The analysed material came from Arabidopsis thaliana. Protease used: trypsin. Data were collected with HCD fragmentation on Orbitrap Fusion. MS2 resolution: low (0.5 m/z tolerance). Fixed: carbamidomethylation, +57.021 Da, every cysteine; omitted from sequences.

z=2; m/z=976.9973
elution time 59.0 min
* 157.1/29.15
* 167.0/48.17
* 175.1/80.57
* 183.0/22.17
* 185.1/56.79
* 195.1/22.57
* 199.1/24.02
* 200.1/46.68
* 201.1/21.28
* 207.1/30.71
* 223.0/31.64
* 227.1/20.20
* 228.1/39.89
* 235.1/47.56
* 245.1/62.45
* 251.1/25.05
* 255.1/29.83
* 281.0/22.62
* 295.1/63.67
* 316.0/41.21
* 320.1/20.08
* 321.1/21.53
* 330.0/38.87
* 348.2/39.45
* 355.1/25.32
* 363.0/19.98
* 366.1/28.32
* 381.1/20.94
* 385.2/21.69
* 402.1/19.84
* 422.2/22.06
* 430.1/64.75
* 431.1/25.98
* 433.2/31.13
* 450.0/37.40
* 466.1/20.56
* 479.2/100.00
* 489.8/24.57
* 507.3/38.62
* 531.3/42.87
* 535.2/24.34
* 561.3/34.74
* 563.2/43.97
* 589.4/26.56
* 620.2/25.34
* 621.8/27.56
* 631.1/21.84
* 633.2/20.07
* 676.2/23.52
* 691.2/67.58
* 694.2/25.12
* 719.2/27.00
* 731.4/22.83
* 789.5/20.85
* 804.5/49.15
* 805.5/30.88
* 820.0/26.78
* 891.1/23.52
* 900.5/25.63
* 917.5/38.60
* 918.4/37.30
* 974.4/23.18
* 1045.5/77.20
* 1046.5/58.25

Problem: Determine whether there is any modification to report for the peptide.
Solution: Yes, the peptide is modified: oxidation on M12.

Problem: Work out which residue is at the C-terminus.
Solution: Leucine or isoleucine (L/I).

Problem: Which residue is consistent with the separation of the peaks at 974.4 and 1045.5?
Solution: The residue matching the gap of 71.1 is alanine (A), residue mass 71.0.

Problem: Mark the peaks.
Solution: 295.1 [y2] | 479.2 [y4] | 227.1 [b2] | 355.1 [b3] | 589.4 [b5] | 804.5 [b7] | 917.5 [b8] | 974.4 [b9] | 1045.5 [b10] | 900.5 [b8-NH3] | 199.1 [a2] | 561.3 [a5] | 805.5 [b7 M+1] | 1046.5 [b10 M+1]

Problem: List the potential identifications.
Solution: ILQPHSQIGAPM[+15.9949]ANPSYL (prob. 0.99)

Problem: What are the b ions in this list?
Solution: b2, b3, b5, b7, b8, b9 and b10.